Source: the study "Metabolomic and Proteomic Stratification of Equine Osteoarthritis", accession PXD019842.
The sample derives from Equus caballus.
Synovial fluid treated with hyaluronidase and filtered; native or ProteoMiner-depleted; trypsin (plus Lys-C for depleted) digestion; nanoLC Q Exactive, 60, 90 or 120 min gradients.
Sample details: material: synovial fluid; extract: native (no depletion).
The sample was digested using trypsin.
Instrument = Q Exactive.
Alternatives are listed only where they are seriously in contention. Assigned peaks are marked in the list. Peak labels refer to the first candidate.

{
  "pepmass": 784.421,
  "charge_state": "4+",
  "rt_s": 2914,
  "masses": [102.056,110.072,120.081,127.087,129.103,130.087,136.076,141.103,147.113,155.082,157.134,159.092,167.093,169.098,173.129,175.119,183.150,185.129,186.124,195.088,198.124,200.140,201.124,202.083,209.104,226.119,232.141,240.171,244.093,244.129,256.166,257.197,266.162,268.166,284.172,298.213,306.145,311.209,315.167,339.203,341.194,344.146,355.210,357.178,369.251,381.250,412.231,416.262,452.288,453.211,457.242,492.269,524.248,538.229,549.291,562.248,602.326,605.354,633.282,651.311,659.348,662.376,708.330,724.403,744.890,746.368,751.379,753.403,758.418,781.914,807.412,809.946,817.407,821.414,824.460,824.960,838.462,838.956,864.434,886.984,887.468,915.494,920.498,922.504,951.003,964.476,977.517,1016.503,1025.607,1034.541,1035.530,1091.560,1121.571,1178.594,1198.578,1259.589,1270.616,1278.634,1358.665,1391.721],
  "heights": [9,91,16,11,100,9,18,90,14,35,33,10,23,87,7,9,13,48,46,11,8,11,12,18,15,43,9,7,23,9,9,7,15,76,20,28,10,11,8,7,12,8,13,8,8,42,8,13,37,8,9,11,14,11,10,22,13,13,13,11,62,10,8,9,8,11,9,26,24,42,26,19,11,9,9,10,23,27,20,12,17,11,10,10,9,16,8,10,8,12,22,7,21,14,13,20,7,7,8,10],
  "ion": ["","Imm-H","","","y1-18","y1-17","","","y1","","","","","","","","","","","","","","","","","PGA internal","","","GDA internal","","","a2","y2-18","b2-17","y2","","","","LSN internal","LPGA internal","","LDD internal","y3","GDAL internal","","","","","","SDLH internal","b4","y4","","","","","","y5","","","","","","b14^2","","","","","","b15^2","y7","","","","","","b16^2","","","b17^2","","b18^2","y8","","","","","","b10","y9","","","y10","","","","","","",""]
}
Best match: K[Carbamidomethyl]VGDALTLAVGHLDDLPGALSNLSDLHAHK
P(correct): 0.45
Alternatives: [Carbamidomethyl]-KVGDALTLAVGHLDDLPGALSNLSDLHAHK, 0.35
The fragments leave the site open.
Observed mass: 3133.655 Da